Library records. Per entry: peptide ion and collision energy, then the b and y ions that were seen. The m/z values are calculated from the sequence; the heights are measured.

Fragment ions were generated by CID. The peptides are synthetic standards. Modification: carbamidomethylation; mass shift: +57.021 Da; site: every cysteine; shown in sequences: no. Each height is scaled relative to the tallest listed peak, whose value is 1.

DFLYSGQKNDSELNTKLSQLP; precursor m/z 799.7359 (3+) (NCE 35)
376.187 0.01 <b3>
539.250 0.01 <b4>
628.283 0.01 <b11++>
685.424 0.03 <y6>
692.804 0.06 <b12++>
749.346 0.10 <b13++>
786.472 0.03 <y7>
856.892 0.04 <b15++>
857.952 0.01 <y15++>
900.515 0.04 <y8>
920.939 0.02 <b16++>
929.979 0.02 <y17++>
977.481 0.05 <b17++>
1011.511 0.03 <y18++>
1013.599 0.01 <y9>
1020.997 0.06 <b18++>
1085.027 0.60 <b19++>
1141.587 1.00 <y20++>
1142.642 0.46 <y10>
1384.602 0.01 <b12>

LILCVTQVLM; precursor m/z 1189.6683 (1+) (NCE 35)
500.290 0.02 <b4>
599.359 0.04 <b5>
700.406 0.03 <b6>
828.465 0.13 <b7>
850.416 0.03 <y7>
927.533 1.00 <b8>
963.500 0.04 <y8>
1040.617 0.64 <b9>

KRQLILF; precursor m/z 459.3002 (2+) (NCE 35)
166.086 0.21 <y1>
263.677 0.03 <b4++>
279.170 0.33 <y2>
285.203 0.04 <b2>
320.219 0.34 <b5++>
376.761 1.00 <b6++>
392.254 0.01 <y3>
395.253 0.04 <y6++>
413.262 0.03 <b3>
526.346 0.14 <b4>
639.430 0.88 <b5>
752.514 0.30 <b6>
789.498 0.04 <y6>

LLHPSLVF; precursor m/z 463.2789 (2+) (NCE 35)
166.086 0.41 <y1>
265.155 0.07 <y2>
350.195 0.01 <y6++>
364.234 0.05 <b3>
380.739 0.21 <b7++>
562.324 0.05 <y5>
661.403 0.13 <b6>
760.472 1.00 <b7>

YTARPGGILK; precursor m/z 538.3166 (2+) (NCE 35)
260.197 0.20 <y2>
265.118 0.05 <b2>
323.669 0.01 <b6++>
370.742 0.02 <y7++>
373.281 0.03 <y3>
406.261 0.10 <y8++>
408.722 0.13 <b8++>
430.302 0.02 <y4>
456.785 0.17 <y9++>
465.264 0.17 <b9++>
487.324 0.02 <y5>
492.257 0.26 <b4>
584.377 0.28 <y6>
646.331 0.02 <b6>
703.352 0.09 <b7>
740.478 0.05 <y7>
811.515 0.24 <y8>
816.436 0.82 <b8>
912.562 0.07 <y9>
929.520 1.00 <b9>

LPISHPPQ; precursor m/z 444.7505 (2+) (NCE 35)
211.144 0.08 <b2>
244.129 0.03 <y2>
324.228 0.02 <b3>
339.682 0.04 <y6++>
341.182 0.37 <y3>
388.208 1.00 <y7++>
478.241 0.02 <y4>
548.319 0.21 <b5>
565.273 0.10 <y5>
645.372 0.01 <b6>
678.357 0.22 <y6>
775.410 0.07 <y7>

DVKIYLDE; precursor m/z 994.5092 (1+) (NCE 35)
343.198 0.11 <b3>
376.171 0.02 <y3>
456.282 0.57 <b4>
539.235 0.06 <y4>
619.345 0.50 <b5>
652.319 0.17 <y5>
732.429 1.00 <b6>
780.414 0.41 <y6>
847.456 0.99 <b7>
879.482 0.58 <y7>